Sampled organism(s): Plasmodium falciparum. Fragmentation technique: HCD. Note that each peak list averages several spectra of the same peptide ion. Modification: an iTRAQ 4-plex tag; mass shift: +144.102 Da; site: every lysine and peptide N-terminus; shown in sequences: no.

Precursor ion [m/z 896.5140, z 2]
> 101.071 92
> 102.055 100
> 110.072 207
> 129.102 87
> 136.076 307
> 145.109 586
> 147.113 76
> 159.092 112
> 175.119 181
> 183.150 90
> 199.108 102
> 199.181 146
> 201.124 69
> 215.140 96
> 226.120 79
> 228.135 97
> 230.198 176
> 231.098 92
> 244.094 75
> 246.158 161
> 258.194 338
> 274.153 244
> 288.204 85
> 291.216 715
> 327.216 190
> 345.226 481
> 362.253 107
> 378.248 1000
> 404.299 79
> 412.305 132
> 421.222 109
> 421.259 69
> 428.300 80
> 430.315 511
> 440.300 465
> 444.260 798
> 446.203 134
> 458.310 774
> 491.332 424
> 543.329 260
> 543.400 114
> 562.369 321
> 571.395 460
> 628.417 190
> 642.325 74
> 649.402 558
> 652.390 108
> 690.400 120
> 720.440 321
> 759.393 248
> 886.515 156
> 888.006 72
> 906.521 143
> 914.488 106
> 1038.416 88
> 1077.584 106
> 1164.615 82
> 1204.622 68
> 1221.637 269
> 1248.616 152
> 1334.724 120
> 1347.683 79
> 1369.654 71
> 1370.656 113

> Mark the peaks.
- 378.248: y2
- 458.310: b3
- 291.216: y1
- 145.109: whole tag
- 649.402: y5
- 430.315: a3
- 345.226: b2
- 440.300: b3-H2O
- 571.395: b4
- 491.332: y3
- 258.194: b1
- 562.369: y4
- 720.440: y6
- 1221.637: y11
- 628.417: b5
- 327.216: b2-H2O
- 230.198: a1
- 886.515: b8
- 906.521: y7
- 1334.724: y12
- 543.400: a4
- 159.092: Imm-W
- 1077.584: y9
- 1164.615: y10
- 888.006: p-NH3++
- 201.124: SI internal
- 1204.622: y11-NH3

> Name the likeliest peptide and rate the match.
1) ISILGSGNWASAISK, very high, 99%